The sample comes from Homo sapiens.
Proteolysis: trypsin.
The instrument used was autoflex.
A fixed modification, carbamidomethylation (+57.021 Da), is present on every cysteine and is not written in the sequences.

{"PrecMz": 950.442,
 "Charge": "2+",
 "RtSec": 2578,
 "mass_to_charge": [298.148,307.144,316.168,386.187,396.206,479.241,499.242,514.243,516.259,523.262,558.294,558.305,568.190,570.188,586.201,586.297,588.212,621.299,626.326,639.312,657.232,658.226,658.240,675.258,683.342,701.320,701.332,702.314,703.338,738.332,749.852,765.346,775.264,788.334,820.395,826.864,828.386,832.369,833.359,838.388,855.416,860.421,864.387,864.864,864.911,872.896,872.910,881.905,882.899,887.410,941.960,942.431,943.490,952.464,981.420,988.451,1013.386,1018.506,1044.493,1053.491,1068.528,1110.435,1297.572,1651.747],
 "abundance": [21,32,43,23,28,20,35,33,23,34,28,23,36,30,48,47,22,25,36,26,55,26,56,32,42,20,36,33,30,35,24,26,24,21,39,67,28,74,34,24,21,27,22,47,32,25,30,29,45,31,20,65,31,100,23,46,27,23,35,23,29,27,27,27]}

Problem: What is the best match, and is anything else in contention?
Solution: HLYTADMFTHGIQSAAH [0.99]

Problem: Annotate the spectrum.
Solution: 832.369 = b7; 586.297 = b5; 683.342 = y7; 820.395 = y8; 626.326 = y6; 872.910 = b16²⁺; 881.905 = y16²⁺; 1068.528 = y10; 396.206 = b3-H2O; 828.386 = b15-H2O²⁺; 1297.572 = y12-NH3; 749.852 = b13-NH3²⁺; 864.387 = b16-NH3²⁺; 298.148 = y3; 701.320 = b6

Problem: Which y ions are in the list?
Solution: y3, y6, y7, y8, y10 and y16.